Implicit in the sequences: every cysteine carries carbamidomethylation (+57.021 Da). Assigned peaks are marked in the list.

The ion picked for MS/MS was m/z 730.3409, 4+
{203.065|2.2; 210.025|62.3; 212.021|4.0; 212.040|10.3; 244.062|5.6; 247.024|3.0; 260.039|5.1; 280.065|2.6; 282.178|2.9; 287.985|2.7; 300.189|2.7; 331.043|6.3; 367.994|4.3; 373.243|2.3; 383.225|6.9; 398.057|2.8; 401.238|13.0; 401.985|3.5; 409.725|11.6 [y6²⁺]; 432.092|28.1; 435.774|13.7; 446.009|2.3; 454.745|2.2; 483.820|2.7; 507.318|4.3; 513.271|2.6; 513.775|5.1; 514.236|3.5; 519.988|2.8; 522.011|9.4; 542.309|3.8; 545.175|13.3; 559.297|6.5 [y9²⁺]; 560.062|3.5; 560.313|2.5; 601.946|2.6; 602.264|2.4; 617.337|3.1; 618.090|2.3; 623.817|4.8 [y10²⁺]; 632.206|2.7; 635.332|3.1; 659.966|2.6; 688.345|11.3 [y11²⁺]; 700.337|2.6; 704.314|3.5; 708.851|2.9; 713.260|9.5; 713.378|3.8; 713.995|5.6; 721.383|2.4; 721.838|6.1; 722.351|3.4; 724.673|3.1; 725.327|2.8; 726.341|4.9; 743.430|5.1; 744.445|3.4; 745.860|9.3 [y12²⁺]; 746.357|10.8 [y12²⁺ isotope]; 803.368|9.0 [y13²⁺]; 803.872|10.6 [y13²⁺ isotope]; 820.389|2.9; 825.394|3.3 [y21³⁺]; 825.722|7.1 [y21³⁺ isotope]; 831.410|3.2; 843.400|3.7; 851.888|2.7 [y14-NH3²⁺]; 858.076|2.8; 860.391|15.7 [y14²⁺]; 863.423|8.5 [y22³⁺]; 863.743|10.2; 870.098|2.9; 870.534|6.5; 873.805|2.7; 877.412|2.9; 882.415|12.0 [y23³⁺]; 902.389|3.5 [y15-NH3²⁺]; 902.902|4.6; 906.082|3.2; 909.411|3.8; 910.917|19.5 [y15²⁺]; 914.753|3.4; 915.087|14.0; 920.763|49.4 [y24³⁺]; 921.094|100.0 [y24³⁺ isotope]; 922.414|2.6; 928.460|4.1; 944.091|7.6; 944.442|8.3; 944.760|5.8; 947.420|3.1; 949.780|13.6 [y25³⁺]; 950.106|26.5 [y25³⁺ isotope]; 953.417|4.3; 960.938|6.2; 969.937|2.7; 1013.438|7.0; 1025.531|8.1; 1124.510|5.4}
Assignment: ASN(deam)GNARPETVTNDDEEALDEETKRR 0.35

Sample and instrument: The study's record names Homo sapiens and Mus musculus. Proteolysis: trypsin. Measured on Q Exactive.